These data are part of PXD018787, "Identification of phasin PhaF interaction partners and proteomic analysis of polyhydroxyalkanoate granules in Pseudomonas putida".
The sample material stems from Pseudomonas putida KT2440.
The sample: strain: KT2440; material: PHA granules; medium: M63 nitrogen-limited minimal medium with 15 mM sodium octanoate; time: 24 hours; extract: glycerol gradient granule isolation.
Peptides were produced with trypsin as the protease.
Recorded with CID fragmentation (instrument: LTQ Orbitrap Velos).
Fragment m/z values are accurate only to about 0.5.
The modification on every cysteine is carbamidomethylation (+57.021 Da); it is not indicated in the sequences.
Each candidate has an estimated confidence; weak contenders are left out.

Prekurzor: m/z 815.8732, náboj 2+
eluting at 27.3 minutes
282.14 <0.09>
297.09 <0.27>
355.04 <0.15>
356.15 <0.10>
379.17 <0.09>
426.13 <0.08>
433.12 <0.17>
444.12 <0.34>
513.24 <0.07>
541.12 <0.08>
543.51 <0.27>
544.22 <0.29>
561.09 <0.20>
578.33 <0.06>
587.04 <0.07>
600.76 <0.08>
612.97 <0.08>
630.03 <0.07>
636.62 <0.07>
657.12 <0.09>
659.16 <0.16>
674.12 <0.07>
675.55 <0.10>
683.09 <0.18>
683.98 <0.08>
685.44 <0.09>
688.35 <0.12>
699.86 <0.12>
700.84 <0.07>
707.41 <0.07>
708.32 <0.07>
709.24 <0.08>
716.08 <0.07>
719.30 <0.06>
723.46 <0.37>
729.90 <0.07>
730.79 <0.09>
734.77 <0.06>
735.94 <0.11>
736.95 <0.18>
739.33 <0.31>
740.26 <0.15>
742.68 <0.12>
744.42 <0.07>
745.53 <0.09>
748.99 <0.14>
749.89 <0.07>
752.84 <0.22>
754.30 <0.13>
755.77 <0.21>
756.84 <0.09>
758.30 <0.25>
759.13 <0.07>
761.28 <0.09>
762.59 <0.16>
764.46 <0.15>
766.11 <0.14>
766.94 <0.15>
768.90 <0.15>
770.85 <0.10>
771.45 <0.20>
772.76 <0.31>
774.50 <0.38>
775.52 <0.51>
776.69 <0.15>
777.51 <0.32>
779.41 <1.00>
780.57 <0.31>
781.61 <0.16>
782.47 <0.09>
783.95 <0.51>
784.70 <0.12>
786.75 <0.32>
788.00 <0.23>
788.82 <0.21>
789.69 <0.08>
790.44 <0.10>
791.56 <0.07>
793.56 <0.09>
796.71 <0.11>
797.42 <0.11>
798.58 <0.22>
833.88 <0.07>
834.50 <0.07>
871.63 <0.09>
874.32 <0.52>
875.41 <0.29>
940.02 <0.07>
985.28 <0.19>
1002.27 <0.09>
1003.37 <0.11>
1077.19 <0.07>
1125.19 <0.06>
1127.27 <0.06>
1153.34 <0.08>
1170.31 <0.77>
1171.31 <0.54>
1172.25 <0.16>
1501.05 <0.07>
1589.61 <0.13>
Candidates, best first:
1. QGQM[Oxidation]PAQAEIQGNDK - 99%
Theoretical neutral mass: 1629.7417 Da; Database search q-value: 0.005; Organism: Pseudomonas putida
Matched peaks:
- b3-NH3, 297.09
- y4, 433.12
- b4-NH3, 444.12
- b5-NH3, 541.12
- y5, 561.09
- y6-NH3, 657.12
- y12^2, 659.16
- y6, 674.12
- y13^2, 723.46
- b7-H2O, 739.33
- b7-H2O iso1, 740.26
- y8, 874.32
- y8 iso1, 875.41
- y9-NH3, 985.28
- y9, 1002.27
- y11-NH3, 1153.34
- y11, 1170.31
- y11 iso1, 1171.31